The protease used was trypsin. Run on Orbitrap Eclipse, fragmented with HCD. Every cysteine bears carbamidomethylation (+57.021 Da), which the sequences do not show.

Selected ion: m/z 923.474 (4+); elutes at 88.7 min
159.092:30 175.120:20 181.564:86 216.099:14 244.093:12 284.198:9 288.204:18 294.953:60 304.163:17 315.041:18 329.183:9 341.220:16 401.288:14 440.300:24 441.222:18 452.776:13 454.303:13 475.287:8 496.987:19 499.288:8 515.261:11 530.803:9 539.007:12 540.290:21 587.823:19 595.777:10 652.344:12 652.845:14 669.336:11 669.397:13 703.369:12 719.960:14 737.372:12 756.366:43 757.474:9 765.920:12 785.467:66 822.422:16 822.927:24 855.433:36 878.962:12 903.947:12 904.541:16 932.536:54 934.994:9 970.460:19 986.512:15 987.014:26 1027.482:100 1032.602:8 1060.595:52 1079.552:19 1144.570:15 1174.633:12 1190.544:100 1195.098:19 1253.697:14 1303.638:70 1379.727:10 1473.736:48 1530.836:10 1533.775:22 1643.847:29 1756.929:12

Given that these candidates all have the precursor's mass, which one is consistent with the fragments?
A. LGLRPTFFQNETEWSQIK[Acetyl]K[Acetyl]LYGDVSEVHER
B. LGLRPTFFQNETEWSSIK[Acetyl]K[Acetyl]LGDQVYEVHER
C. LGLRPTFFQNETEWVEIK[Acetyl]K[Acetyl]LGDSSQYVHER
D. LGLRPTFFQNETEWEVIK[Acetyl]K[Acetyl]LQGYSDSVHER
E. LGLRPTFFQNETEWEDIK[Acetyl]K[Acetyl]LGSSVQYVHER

Option A, LGLRPTFFQNETEWSQIK[Acetyl]K[Acetyl]LYGDVSEVHER.

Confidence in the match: 90%
Identified fragments: 159.092 immonium W, 175.120 y1, 216.099 internal-SQ, 244.093 internal-NE, 284.198 b3, 304.163 y2, 329.183 internal-SQI, 341.220 internal-K[Acetyl]K[Acetyl], 440.300 b4, 441.222 y3, 454.303 internal-IK[Acetyl]K[Acetyl], 499.288 internal-SQIK[Acetyl], 515.261 internal-WSQI, 530.803 b9++, 540.290 y4, 587.823 b10++, 595.777 y10++, 652.344 b11++, 652.845 b11++ iso1, 669.336 y5, 737.372 y12++, 756.366 y6, 757.474 a7, 785.467 b7, 822.422 y13++, 822.927 y13++ iso1, 855.433 y7, 878.962 y14++, 903.947 b15++, 904.541 a8, 932.536 b8, 970.460 y8, 986.512 y16++, 987.014 y16++ iso1, 1027.482 y9, 1032.602 a9, 1060.595 b9, 1079.552 y17++, 1174.633 b10, 1190.544 y10, 1303.638 y11, 1473.736 y12, 1533.775 b13, 1643.847 y13, 1756.929 y14